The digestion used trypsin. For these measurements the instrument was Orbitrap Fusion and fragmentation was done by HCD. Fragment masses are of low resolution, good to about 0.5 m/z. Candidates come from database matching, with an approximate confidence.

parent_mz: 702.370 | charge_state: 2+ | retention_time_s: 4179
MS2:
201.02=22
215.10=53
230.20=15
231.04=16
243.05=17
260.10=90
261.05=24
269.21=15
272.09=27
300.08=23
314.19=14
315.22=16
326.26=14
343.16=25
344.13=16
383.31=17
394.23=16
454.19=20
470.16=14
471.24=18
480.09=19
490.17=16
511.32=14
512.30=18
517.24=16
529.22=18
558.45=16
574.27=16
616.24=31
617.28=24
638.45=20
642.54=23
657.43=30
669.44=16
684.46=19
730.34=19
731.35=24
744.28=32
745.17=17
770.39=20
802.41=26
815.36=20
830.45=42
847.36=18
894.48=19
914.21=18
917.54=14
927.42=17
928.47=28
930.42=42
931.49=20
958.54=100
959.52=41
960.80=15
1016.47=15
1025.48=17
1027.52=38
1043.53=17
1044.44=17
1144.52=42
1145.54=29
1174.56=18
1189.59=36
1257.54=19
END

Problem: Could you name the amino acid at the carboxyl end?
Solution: Glutamine, i.e. Q.

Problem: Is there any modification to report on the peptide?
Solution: Negative.

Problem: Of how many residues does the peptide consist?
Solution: 11 residues.

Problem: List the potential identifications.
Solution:
#1 TLSWKDVQWLQ | 99%

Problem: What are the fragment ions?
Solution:
y2	260.10
y4	574.27
y9	1189.59
b2	215.10
b5	616.24
b6	731.35
b7	830.45
b8	958.54
b9	1144.52
b10	1257.54
y6-H2O	770.39
b4-H2O	470.16
a7	802.41
b8 13C	959.52
b9 13C	1145.54

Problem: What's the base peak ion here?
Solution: m/z: 958.54 | Ion: b8 | Description: the first 8 residues (TLSWKDVQ), charge 1+